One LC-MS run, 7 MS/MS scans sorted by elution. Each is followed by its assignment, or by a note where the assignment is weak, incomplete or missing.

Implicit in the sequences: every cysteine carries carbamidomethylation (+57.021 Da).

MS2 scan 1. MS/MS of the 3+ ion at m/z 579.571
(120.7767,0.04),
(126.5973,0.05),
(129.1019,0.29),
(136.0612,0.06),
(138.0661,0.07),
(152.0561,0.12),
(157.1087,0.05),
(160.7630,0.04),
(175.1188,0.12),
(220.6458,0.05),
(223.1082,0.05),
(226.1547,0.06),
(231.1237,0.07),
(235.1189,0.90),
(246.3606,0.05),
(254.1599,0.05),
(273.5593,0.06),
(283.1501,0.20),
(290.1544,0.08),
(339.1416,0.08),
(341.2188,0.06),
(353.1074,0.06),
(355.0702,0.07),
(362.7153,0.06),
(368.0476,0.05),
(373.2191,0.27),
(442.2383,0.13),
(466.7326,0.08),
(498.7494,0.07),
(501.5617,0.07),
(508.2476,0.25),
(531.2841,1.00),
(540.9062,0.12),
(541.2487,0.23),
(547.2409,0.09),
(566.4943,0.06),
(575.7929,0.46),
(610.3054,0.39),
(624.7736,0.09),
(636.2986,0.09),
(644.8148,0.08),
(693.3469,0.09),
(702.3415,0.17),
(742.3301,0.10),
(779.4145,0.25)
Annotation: 175.12 y1, 373.22 y3, 339.14 y5++, 235.12 b2, 157.11 y1-H2O, 442.24 y4-H3PO4, 290.15 y5-H3PO4++, 575.79 y10-H3PO4++
Rank 1: HPSS[+79.9663]PCSVKHS[+79.9663]PTR (confidence 80%); HPS[+79.9663]SPCSVKHS[+79.9663]PTR (confidence 10%)
Same sequence; the site is what is uncertain.

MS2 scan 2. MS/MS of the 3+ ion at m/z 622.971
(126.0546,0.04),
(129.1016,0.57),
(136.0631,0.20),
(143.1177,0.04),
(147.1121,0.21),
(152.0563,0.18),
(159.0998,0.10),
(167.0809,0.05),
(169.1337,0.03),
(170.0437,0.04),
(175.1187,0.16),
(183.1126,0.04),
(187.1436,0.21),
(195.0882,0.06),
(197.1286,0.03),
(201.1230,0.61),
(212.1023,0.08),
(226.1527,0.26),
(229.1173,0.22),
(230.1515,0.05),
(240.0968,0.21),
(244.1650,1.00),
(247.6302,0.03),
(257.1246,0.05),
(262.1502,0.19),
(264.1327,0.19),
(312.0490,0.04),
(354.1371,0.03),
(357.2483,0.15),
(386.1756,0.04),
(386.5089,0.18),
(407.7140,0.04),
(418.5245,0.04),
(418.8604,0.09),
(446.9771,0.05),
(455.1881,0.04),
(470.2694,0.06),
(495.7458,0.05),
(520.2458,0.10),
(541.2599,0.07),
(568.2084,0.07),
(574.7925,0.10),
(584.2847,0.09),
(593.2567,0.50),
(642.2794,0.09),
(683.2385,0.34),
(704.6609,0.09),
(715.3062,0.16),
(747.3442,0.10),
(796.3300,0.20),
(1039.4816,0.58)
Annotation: 147.11 y1, 244.17 y2, 357.25 y3, 715.31 y5, 1039.48 y8, 520.25 y8++, 229.12 b2, 129.10 y1-H2O, 226.15 y2-H2O, 201.12 a2, 683.24 int. PNIY[+79.9663]D, 796.33 int. PNIY[+79.9663]DI
Rank 1: VEQQNTKPNIY[+79.9663]DIPK (confidence 99%)

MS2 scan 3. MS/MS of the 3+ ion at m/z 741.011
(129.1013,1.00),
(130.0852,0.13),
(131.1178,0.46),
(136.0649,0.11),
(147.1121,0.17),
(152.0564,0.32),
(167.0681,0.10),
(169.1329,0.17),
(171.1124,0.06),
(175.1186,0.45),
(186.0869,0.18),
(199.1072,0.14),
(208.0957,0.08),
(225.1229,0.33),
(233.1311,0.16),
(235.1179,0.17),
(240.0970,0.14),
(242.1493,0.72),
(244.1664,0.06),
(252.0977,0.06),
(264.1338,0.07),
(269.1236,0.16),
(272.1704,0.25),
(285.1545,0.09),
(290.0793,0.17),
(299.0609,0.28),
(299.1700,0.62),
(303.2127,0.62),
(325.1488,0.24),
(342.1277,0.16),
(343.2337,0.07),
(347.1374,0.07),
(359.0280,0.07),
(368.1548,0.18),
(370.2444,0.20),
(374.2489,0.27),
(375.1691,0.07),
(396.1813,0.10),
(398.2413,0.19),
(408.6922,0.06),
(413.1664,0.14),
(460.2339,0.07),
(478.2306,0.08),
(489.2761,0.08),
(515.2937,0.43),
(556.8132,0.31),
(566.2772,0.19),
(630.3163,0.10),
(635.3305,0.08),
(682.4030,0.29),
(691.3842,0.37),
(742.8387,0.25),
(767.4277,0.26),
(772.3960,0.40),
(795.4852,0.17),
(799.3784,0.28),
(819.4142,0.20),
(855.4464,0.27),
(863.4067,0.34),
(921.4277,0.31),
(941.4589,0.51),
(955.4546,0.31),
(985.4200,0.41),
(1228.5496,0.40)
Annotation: 175.12 y1, 303.21 y2, 374.25 y3, 489.28 y4, 772.40 y7, 242.15 b2, 299.17 b3, 398.24 b4, 955.45 y9-H3PO4, 478.23 y9-H3PO4++, 1228.55 y12-H3PO4, 742.84 y15-H3PO4++, 799.38 y16-H3PO4++, 863.41 y18-H3PO4++, 941.46 y20-H3PO4++, 225.12 b2-NH3, 370.24 a4, 285.15 int. QGV, 342.13 int. PED, 413.17 int. PEDA
Rank 1: LQGVGALGQAASDNS[+79.9663]GPEDAKR (confidence 98%)

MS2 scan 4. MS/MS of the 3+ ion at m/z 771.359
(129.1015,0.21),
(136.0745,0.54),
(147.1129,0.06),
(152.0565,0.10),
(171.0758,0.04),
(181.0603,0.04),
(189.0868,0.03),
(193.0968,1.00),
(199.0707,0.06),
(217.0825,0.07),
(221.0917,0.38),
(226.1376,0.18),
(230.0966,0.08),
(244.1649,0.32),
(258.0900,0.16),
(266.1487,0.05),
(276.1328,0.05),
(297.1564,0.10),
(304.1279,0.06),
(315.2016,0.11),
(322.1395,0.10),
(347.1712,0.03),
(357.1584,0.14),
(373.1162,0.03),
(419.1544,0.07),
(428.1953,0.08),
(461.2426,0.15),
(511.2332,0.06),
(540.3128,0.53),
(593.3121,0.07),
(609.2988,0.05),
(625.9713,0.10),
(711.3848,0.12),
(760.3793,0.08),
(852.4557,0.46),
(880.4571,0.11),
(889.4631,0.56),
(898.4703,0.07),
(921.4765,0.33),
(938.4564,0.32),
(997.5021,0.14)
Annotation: 147.11 y1, 244.16 y2, 315.20 y3, 540.31 y5, 852.46 y8, 760.38 y14++, 938.46 y17++, 221.09 b2, 322.14 b3, 129.10 y1-H2O, 921.48 y9-H3PO4, 461.24 y9-H3PO4++, 711.38 y14-H3PO4++, 889.46 y17-H3PO4++, 997.50 y19-H3PO4++, 304.13 b3-H2O, 419.15 b4-H2O, 193.10 a2, 171.08 int. TS-H2O, 189.09 int. TS, 199.07 int. TD-H2O, 217.08 int. TD, 230.10 int. PC-CO, 258.09 int. PC, 297.16 int. PQA, 357.16 int. PCV, 373.12 int. DPC, 428.20 int. PCVA, 609.30 int. PSQPQA, 136.07 imm Y
Rank 1: GYTDPCVATSLKS[+79.9663]PSQPQAPK (confidence 98%)

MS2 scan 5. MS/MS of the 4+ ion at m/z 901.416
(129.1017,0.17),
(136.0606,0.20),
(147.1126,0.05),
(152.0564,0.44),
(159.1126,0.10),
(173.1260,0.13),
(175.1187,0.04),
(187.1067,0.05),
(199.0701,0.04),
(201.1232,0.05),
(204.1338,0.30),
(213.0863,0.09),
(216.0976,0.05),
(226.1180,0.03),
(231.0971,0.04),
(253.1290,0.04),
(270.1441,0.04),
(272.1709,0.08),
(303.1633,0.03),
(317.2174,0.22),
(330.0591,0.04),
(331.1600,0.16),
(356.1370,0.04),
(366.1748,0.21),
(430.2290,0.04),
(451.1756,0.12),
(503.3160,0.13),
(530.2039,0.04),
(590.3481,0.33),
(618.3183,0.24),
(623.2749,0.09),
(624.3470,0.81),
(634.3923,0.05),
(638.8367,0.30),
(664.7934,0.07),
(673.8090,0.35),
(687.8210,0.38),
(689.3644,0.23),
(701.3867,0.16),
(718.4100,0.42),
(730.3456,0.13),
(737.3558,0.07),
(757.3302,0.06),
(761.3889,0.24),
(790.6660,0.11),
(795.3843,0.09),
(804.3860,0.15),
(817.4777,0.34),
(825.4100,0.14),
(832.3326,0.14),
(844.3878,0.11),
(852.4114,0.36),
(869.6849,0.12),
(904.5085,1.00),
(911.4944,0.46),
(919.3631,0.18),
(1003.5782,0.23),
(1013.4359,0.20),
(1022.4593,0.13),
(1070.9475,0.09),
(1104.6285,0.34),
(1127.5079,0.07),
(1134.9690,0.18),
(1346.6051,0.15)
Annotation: 147.11 y1, 204.13 y2, 317.22 y3, 159.11 y3++, 503.32 y5, 590.35 y6, 718.41 y7, 817.48 y8, 904.51 y9, 1003.58 y10, 1104.63 y11, 356.14 b3, 530.20 b5, 832.33 b9, 919.36 b10, 1346.61 b14, 673.81 b14++, 1013.44 b20++, 1070.95 b21++, 1134.97 b22++, 790.67 b23+++, 129.10 y1-H2O, 187.11 y2-NH3, 701.39 y7-NH3, 213.09 b4-H2O++, 451.18 b10-H2O++, 664.79 b14-H2O++, 201.12 int. SL, 216.10 int. SQ, 231.10 int. ET
Rank 1: MSHSSSGSASLSQVS[+79.9663]PGKETDQTETVSVQSSVLGK (confidence 85%); MSHSSSGSASLS[+79.9663]QVSPGKETDQTETVSVQSSVLGK (confidence 5%)
Same sequence; the site is what is uncertain.

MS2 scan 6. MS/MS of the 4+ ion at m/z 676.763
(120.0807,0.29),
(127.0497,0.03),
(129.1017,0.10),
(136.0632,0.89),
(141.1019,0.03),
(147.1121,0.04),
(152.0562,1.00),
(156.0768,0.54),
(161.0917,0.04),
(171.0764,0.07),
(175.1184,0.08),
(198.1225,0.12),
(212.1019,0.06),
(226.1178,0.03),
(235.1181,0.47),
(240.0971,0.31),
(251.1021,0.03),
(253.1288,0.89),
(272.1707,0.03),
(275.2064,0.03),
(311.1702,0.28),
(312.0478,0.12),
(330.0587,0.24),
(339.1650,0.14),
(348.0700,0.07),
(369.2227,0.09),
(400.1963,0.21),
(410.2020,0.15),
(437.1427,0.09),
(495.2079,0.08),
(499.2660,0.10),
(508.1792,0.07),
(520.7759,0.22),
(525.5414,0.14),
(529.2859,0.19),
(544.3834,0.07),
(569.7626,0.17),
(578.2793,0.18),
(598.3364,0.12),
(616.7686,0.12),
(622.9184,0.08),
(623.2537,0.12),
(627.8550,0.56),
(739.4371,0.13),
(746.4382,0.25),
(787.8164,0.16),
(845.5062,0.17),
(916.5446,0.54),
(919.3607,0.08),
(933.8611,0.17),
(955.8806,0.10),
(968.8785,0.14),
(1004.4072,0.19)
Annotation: 156.08 y1, 253.13 y2, 400.20 y3, 499.27 y4, 598.34 y5, 235.12 y2-H2O, 171.08 b2-H3PO4, 437.14 b4-H3PO4, 120.08 imm F
Rank 1: T[+79.9663]SVS[+79.9663]RPCSCTHEHDYEVVFPH (confidence 20%); TS[+79.9663]VS[+79.9663]RPCSCTHEHDYEVVFPH (confidence 20%); TS[+79.9663]VSRPCS[+79.9663]CTHEHDYEVVFPH (confidence 10%); TS[+79.9663]VSRPCSCTHEHDY[+79.9663]EVVFPH (confidence 5%); something else (confidence 45%)
Same sequence; the site is what is uncertain.

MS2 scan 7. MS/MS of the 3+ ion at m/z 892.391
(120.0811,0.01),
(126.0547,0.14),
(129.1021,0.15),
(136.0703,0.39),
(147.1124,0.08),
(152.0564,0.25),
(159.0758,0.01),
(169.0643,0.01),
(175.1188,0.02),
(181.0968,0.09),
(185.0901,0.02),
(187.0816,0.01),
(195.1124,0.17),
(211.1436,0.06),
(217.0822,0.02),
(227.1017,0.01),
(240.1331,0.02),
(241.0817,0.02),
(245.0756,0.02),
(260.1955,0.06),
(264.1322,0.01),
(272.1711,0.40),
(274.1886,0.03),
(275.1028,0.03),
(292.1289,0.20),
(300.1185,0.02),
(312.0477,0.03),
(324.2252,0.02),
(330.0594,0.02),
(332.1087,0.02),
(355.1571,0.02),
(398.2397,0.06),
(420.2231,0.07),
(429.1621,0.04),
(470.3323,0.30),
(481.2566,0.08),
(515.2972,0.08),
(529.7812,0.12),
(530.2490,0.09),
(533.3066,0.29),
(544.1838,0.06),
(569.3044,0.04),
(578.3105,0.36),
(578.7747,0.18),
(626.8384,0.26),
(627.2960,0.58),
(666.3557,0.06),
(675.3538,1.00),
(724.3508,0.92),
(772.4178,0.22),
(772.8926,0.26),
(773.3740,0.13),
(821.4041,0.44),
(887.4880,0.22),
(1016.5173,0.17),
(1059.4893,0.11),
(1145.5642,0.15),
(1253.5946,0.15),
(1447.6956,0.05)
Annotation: 147.11 y1, 260.20 y2, 470.33 y4, 887.49 y8, 1016.52 y9, 1145.56 y10, 292.13 b2, 420.22 b3, 533.31 b4, 129.10 y1-H2O, 275.10 b2-NH3, 515.30 b4-H2O, 264.13 a2
Rank 1: YQKLPSDEDES[+79.9663]GTEESDNTPLLK (confidence 45%); YQKLPS[+79.9663]DEDESGTEESDNTPLLK (confidence 40%); YQKLPSDEDESGT[+79.9663]EESDNTPLLK (confidence 5%)
Same sequence; the site is what is uncertain.

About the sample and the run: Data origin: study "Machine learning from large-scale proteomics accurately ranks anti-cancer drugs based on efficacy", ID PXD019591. Species: Homo sapiens. The sample: material: cancer cell line. The digest was prepared with trypsin. MS used: Q Exactive Plus.